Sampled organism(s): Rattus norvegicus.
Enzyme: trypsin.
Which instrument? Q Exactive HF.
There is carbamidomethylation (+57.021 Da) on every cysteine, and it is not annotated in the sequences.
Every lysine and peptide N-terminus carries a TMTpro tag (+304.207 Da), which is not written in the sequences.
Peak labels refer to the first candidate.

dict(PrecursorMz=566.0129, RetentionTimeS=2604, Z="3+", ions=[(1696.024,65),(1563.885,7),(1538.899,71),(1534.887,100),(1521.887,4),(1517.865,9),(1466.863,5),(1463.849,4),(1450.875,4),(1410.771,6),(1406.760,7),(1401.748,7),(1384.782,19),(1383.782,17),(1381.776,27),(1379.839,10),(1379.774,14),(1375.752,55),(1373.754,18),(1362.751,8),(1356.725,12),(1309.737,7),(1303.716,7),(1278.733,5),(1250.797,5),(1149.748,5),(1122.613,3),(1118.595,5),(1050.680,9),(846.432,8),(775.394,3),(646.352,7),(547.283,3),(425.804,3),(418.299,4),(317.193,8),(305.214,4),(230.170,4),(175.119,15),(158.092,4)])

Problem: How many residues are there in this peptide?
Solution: It has 10 residues.

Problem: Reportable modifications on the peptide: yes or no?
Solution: No, nothing to report.

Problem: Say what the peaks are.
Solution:
  175.119 y1
  317.193 y3
  547.283 y5
  646.352 y6
  775.394 y7
  846.432 y8
  1278.733 y9
  418.299 b1
  425.804 b2++
  1050.680 b4
  1149.748 b5
  1250.797 b6
  1379.839 b7
  1450.875 b8
  158.092 y1-NH3
  1696.024 precursor
  305.214 tag ion

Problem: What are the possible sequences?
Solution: LKAEVTEAAR
How sure: very high, 99%

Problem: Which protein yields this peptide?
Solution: Plectin (Plec, P30427), residues 2352 to 2361.

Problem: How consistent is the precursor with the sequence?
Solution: The deviation from the calculated m/z of 566.0131 is -0.4 ppm.

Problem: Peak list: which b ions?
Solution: b1, b2, b4, b5, b6, b7 and b8.

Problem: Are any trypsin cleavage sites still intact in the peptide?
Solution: Count: 1. Location: after K2.